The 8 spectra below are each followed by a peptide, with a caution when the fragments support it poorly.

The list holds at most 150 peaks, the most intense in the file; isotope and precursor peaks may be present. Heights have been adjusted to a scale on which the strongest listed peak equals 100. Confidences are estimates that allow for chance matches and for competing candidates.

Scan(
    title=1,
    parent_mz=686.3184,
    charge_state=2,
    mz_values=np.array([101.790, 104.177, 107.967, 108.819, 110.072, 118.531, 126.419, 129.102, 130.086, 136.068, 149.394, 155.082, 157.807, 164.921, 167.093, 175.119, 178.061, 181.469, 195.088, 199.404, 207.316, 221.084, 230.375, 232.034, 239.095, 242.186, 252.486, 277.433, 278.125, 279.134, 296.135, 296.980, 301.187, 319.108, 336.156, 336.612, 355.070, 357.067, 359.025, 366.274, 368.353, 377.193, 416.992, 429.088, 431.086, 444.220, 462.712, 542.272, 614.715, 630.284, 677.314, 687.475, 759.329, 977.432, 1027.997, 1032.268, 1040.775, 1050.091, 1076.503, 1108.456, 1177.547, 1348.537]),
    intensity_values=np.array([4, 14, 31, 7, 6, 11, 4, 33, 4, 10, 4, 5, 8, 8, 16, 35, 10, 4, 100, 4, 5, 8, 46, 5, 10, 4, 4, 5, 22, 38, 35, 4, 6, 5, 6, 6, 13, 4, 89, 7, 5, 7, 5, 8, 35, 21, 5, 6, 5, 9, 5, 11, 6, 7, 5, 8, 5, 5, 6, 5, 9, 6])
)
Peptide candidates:
  HGTSDPGGAAGYGPK | 60%
  none of these | 40%
Peak assignments: Imm-H (110.072); y1-H2O (129.102); y1-NH3 (130.086); a2 (167.093); b2 (195.088); b3-H2O (278.125); b3 (296.135); y3 (301.187); p-H2O++ (677.314); y12 (1076.503); y13 (1177.547)

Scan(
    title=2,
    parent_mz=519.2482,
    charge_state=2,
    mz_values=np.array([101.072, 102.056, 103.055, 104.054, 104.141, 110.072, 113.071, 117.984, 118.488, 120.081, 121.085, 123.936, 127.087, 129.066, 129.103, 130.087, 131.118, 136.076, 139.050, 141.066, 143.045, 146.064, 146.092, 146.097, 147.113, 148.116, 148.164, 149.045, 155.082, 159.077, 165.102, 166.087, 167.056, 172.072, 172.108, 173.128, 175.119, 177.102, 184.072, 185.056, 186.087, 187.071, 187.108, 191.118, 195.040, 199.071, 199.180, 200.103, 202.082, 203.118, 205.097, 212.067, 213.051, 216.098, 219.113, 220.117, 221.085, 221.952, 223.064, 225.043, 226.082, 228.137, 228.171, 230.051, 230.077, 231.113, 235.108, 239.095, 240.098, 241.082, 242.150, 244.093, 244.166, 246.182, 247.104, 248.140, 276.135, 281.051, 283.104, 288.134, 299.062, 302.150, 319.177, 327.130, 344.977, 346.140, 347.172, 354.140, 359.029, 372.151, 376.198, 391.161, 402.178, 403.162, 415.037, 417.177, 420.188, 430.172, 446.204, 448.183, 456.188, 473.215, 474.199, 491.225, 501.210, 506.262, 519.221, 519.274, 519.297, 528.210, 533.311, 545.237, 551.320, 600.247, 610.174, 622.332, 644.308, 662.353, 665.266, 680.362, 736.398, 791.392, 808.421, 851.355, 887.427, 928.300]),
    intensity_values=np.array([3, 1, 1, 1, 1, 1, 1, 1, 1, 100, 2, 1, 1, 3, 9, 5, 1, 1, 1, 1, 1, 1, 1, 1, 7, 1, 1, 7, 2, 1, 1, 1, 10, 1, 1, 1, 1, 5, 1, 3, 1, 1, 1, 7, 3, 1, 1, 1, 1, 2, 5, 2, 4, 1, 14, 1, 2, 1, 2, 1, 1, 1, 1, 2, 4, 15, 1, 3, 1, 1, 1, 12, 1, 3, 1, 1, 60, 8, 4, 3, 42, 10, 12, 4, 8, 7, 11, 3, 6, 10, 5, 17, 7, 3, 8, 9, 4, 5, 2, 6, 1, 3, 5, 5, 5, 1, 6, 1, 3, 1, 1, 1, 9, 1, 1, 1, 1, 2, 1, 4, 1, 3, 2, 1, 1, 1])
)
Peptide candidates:
  DNQEGTFVK | 85%
  none of these | 15%
Bond coverage: 5 of 8; Protein match: Bleomycin hydrolase (Blmh, Q8R016); Protein's organism: Mus musculus
Peak assignments: Imm-Q (101.072); Imm-E (102.056); Imm-F (120.081); Imm-F 13C (121.085); y1-H2O (129.103); y1-NH3 (130.087); y1 (147.113); y1 13C (148.116); a2 (202.082); b2-H2O (212.067); b2-NH3 (213.051); y2-H2O (228.171); b2 (230.077); y2 (246.182); internal-NQE-H2O (354.140); internal-NQE (372.151); y5-H2O (533.311); y5 (551.320); y6-H2O (662.353); y6 (680.362); y7-NH3 (791.392); y7 (808.421)

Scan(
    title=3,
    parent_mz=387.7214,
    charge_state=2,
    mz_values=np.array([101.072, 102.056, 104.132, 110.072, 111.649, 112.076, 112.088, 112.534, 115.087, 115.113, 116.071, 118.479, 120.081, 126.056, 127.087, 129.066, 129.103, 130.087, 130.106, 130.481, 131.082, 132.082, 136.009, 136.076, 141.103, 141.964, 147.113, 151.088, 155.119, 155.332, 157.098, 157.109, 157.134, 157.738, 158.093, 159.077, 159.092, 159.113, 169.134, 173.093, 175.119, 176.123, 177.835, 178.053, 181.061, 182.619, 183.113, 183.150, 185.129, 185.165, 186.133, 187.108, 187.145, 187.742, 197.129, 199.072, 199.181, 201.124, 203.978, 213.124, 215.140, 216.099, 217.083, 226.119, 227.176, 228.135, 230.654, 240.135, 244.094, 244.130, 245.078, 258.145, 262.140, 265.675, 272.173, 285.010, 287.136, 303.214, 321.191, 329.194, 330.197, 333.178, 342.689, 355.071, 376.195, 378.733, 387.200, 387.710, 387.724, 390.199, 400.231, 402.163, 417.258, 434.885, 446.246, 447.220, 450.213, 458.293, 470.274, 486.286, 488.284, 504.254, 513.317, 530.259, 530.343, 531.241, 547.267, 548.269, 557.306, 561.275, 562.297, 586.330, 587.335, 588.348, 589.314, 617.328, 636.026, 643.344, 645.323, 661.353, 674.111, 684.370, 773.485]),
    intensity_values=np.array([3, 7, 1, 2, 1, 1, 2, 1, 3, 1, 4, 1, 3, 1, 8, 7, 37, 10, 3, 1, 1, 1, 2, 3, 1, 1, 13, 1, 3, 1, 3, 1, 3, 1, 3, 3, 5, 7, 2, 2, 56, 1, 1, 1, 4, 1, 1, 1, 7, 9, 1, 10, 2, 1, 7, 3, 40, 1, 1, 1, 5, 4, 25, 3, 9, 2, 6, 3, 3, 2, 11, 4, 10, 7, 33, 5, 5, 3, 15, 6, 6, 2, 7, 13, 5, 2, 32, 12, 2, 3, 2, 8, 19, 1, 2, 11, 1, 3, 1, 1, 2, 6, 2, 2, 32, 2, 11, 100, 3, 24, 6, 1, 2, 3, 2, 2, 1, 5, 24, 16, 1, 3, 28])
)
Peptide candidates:
  ILTGGADK | 99%
Bond coverage: 7 of 7; Protein match: Pre-mRNA-processing factor 19 (Prpf19, Q99KP6); Protein's organism: Mus musculus
Peak assignments: y1-H2O (129.103); y1-NH3 (130.087); y1-H2O 13C (130.106); y1 (147.113); a2 (199.181); internal-TGG (216.099); b2 (227.176); internal-GAD (244.094); y2-H2O (244.130); y2 (262.140); internal-TGGA (287.136); y3 (333.178); p++ (387.724); y4 (390.199); y5 (447.220); y6-H2O (530.259); y6-NH3 (531.241); y6 (548.269); y7-H2O (643.344); y7 (661.353)

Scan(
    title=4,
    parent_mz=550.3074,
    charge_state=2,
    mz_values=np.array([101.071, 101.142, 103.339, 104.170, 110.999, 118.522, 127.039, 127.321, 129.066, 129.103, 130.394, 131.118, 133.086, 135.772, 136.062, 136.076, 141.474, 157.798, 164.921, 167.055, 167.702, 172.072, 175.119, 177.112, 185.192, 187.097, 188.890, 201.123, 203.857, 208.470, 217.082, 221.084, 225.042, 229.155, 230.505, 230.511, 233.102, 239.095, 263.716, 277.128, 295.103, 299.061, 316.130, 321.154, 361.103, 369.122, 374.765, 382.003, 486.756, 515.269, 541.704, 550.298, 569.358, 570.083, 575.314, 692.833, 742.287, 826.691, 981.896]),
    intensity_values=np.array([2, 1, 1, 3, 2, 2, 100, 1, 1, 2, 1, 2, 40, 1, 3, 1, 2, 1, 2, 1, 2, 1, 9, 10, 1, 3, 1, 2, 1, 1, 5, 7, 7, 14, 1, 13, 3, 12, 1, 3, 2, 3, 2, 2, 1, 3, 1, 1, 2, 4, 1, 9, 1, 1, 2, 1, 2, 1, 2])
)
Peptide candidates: none found

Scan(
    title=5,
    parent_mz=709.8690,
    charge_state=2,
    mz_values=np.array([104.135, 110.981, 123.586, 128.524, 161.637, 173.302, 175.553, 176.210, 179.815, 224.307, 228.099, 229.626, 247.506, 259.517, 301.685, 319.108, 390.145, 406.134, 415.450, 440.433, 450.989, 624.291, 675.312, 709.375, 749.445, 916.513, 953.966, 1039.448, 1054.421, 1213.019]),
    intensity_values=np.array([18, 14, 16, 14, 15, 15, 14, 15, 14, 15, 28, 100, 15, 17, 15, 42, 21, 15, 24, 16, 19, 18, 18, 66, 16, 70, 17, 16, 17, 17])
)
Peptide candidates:
  SC[Carbamidomethyl]AAIAELLQQSK | 65%
  none of these | 35%
Peak assignments: b3 (319.108); b4 (390.145); y8 (916.513)

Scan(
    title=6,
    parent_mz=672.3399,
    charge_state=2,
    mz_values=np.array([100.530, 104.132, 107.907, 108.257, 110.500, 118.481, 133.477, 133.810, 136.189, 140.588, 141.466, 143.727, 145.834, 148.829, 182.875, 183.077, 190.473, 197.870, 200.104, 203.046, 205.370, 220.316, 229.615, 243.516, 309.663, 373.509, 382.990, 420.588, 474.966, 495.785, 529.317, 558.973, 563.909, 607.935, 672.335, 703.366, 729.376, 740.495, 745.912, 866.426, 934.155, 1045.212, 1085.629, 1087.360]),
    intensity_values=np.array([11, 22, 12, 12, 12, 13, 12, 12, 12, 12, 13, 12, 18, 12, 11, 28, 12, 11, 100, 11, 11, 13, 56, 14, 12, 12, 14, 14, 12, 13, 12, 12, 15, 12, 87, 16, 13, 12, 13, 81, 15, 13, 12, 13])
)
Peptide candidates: unknown

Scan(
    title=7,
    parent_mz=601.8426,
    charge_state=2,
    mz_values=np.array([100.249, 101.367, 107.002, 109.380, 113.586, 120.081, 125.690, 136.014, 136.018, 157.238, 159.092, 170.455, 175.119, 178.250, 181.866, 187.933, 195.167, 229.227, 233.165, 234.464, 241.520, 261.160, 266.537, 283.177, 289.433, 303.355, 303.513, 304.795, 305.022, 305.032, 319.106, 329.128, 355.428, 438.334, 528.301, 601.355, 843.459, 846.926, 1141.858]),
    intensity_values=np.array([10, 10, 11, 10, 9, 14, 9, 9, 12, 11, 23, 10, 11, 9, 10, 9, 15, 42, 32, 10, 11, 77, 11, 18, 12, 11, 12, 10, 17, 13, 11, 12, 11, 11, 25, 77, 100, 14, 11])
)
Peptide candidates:
  FLVPIESIER | 60%
  none of these | 40%
Peak assignments: Imm-F (120.081); y1 (175.119); a2 (233.165); b2 (261.160); y9++ (528.301); y7 (843.459)

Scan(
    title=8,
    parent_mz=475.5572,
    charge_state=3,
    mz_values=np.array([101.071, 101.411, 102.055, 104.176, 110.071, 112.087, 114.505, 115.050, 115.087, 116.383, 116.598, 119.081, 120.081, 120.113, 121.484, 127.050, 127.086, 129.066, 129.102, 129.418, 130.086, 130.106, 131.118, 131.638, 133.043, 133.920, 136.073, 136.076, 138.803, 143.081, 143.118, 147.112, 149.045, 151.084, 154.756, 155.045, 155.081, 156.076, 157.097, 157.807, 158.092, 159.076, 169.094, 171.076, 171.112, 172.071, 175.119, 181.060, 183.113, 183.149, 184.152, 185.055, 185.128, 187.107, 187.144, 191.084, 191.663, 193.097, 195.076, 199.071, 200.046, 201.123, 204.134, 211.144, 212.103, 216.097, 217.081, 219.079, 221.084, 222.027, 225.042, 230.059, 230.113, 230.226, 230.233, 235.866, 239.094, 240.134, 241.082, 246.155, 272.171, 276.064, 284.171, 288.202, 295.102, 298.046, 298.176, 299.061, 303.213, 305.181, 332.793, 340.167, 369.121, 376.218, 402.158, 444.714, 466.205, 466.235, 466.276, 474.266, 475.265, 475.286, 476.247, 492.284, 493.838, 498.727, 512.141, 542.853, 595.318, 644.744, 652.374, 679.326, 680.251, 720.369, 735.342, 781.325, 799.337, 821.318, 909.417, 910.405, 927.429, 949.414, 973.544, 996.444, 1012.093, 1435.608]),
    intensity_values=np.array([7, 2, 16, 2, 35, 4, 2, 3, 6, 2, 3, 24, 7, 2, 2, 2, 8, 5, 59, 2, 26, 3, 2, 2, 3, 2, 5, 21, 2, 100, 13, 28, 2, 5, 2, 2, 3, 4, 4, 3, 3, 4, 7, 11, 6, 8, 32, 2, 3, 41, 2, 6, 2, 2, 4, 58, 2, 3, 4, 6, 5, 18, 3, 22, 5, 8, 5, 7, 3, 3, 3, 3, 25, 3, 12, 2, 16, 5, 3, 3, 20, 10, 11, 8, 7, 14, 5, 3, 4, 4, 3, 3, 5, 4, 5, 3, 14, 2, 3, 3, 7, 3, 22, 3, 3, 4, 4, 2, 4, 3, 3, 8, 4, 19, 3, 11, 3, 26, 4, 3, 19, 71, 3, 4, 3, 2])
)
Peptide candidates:
  SMPLSTEGGGSHHK | 60%
  none of these | 40%
Peak assignments: Imm-E (102.055); Imm-H (110.071); y1-H2O (129.102); y1-NH3 (130.086); y1-H2O 13C (130.106); y1 (147.112); a2 (191.084); b2 (219.079); y2 (284.171); y7++ (340.167); y10++ (498.727); y7 (679.326); y9 (909.417); y10 (996.444)

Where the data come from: Derived from Mus musculus. Tryptic digests of cells analysed on EASY-nLC 1000 coupled to Q Exactive HF, positive nanoESI, data-dependent top-20 HCD, MS1 120000 resolution, m/z 300-1800; searched with MaxQuant/Andromeda. The enzyme used for digestion was trypsin. Analysis was carried out on Q Exactive HF. Processing: isotope clusters collapsed and converted to charge 1; other peaks left as measured.